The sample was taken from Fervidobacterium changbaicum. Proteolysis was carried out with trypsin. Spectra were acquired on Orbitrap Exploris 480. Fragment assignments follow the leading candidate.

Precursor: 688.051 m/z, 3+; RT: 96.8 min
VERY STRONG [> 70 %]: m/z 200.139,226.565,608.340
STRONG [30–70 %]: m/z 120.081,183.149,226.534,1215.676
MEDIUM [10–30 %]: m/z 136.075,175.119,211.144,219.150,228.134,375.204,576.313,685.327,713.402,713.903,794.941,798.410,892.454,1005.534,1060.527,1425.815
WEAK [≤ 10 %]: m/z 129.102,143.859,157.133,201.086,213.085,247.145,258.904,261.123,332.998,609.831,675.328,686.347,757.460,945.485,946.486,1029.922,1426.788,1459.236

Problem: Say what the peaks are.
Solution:
175.12: y1 +R
892.45: y7
1005.53: y8 +I
1215.68: y10 +PI
608.34: y10^2
1425.82: y12 +PL
794.94: y13^2 +Y
228.13: b2 +NI
375.20: b3 +F
200.14: a2
183.15: int PL-CO
211.14: int PL
219.15: int FV-CO
247.15: int FV
261.12: int YP
120.08: imm(F)
136.08: imm(Y)

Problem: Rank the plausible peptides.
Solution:
- NIFVYPLPIISPEKFER, 0.99

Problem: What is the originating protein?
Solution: histidine kinase (CBS1_04155, A0ABX5QRQ4), residues 445 to 461.

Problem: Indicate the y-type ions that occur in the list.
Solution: y1, y7, y8, y10, y12 and y13.

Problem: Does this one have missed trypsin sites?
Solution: Yes; the enzyme missed 1, after K14.